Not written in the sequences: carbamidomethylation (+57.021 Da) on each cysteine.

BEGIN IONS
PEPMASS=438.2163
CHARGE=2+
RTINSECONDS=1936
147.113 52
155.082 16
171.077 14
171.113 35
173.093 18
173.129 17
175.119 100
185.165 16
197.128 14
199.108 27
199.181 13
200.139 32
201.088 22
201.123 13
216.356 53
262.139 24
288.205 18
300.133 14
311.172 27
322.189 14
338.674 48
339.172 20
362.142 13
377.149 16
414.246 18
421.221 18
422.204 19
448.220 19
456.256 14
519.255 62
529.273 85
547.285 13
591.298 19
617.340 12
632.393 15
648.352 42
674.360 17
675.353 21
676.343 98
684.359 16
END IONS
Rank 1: EAGVAWDK (very high, 99%)
Molecular formula: C39H58N10O13 | Intensity explained: 21% | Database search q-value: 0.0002 | Protein: Integrator complex subunit 1 (INTS1, A0AAA9TV32) | Protein positions: 559-566 | Organism: Bos taurus | Precursor neutral mass: 874.418 Da | Residues the ladder does not order: E1-A2, G3-V4
Annotation: 147.113: y1, 173.093: a2, 201.088: b2, 262.139: y2, 339.172: b4-H2O, 448.220: y3, 519.255: y4, 675.353: y6

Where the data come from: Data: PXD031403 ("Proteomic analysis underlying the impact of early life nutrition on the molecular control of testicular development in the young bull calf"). The biological material was derived from Bos taurus. The digest was prepared with trypsin. Note that the data were acquired on Q Exactive with HCD fragmentation.